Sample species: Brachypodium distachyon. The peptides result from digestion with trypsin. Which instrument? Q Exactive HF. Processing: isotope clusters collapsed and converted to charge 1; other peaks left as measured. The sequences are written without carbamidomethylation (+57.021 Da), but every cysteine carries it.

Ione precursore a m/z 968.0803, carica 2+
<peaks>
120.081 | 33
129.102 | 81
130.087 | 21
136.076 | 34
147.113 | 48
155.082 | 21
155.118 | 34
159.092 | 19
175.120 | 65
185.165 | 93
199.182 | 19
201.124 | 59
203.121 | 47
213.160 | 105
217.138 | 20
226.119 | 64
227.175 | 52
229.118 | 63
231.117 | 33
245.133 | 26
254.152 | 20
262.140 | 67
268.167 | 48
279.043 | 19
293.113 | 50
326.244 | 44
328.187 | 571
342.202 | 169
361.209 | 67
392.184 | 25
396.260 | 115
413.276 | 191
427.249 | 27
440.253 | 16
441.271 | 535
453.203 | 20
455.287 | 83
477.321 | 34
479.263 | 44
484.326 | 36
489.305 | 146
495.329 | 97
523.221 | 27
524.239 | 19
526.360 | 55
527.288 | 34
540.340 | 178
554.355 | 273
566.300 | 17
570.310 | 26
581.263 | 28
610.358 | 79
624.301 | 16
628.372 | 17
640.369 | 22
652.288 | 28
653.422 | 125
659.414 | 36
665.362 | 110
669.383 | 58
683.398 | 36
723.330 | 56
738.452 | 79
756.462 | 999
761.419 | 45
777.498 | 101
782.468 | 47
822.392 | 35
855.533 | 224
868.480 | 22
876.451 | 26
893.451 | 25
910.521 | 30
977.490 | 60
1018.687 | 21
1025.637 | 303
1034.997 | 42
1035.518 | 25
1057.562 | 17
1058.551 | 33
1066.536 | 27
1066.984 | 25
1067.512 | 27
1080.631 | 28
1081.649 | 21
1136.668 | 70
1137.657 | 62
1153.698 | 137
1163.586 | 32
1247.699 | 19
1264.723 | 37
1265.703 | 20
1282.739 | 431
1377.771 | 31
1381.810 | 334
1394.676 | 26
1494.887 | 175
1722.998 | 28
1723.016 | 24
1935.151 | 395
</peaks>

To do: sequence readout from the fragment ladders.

Precursor (2+) at m/z 968.0803: neutral mass 1934.146 Da.

Series: y; read from: C-terminus; start: water plus a proton (19.018):
y1 147.113: +128.095 = K
y2 262.140: +115.027 = D
y3 361.209: +99.069 = V
y4 489.305: +128.096 = K
y6 659.414: +170.109 = tentatively A + V, or G + L/I, order unknown
y7 756.462: +97.048 = P
y8 855.533: +99.071 = V
y10 1025.637: +170.104 = tentatively A + V, or G + L/I, order unknown
y11 1153.698: +128.061 = Q
y12 1282.739: +129.041 = E
y13 1381.810: +99.071 = V
y14 1494.887: +113.077 = L/I
y16 1722.998: +228.111 = tentatively D + L/I, or E + V, or M + P, order unknown
Step from the final y ion to the whole peptide (MH+): 212.16 = tentatively L/I + V, order unknown

Take a proton (1.007) as the start and read the b series from the N-terminus:
b2 213.160: +212.153 = tentatively L/I + V, order unknown
b3 328.187: +115.027 = D
b4 441.271: +113.084 = L/I
b5 554.355: +113.084 = L/I
b6 653.422: +99.067 = V
b7 782.468: +129.046 = E
b8 910.521: +128.053 = Q
b10 1080.631: +170.110 = tentatively A + V, or G + L/I, order unknown

The steps fix [212.153]DLLVEQ[170.110]VP[170.109]KVDK, where a mass stands for residues that they leave open. Mass does not tell L from I, so L stands for either.

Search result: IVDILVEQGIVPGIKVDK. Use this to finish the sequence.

212.153 = IV (calculated 212.152)
170.110 = GI (calculated 170.106)
170.109 = GI (calculated 170.106)
The whole peptide comes to 1934.145 Da, against 1934.146 measured.

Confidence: firm
Peak labels:
129.102: y1-H2O
130.087: y1-NH3
147.113: y1
155.082: PG internal
185.165: a2
199.182: IL-CO internal
201.124: DI-CO internal
213.160: b2
227.175: IL internal
229.118: DI internal
254.152: VPG internal
262.140: y2
268.167: PGI internal
326.244: ILV internal
328.187: b3
342.202: DIL internal
361.209: y3
396.260: PGIK internal
413.276: a4
441.271: b4
455.287: ILVE internal
489.305: y4
495.329: PGIKV internal
526.360: a5
554.355: b5
610.358: PGIKVD internal
653.422: b6
659.414: y6
738.452: y7-H2O
756.462: y7
782.468: b7
855.533: y8
910.521: b8
1025.637: y10
1080.631: b10
1136.668: y11-NH3
1153.698: y11
1264.723: y12-H2O
1265.703: y12-NH3
1282.739: y12
1381.810: y13
1494.887: y14
1722.998: y16
1935.151: parent